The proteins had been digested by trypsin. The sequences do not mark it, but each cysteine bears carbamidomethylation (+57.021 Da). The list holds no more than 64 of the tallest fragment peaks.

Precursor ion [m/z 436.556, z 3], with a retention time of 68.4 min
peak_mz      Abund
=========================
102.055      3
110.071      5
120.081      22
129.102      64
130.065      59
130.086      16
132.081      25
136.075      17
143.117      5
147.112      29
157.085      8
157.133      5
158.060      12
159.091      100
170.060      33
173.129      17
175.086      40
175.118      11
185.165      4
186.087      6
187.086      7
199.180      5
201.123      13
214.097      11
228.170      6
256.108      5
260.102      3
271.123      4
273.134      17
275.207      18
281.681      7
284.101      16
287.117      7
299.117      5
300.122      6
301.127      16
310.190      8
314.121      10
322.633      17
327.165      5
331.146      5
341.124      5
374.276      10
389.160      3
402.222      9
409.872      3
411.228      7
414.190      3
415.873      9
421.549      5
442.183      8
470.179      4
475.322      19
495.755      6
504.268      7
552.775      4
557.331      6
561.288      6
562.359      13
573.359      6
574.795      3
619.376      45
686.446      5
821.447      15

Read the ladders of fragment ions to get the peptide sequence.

With m/z 436.556 and charge 3+, the precursor has a neutral mass of 1306.646 Da.

The y series goes from the C-terminus, and its starting value is water plus a proton (19.018):
y1 147.112: +128.094 = K
y2 275.207: +128.095 = K
y3 374.276: +99.069 = V
y4 475.322: +101.046 = T
y5 562.359: +87.037 = S
y6 619.376: +57.017 = G
y? 821.447: +202.071 = tentatively A + M, or D + S, order unknown
Step from the last y ion to MH+: 486.21 = residues left unassigned

These singly charged ions give only part of the sequence: [gap 486.21][gap 202.071]GSTVKK.

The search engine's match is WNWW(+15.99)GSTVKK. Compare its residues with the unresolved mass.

WNW weighs 486.202, for the gap of 486.21.
W(+15.99) weighs 202.074, for the gap of 202.071.
The peptide's calculated mass is 1306.646 Da.

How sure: 0.90
Labelled peaks:
129.102,y1-H2O
130.086,y1-NH3
147.112,y1
159.091,immonium W
173.129,int TV-CO
201.123,int TV
228.170,int VK
260.102,int W(+15.99)G
273.134,a2
275.207,y2
281.681,y5^2+
284.101,b2-NH3
301.127,b2
310.190,y6^2+
374.276,y3
389.160,int WW(+15.99)
402.222,y7-H2O^2+
411.228,y7^2+
470.179,b3-NH3
475.322,y4
495.755,y8-NH3^2+
504.268,y8^2+
552.775,y9-NH3^2+
561.288,y9^2+
562.359,y5
619.376,y6
821.447,y7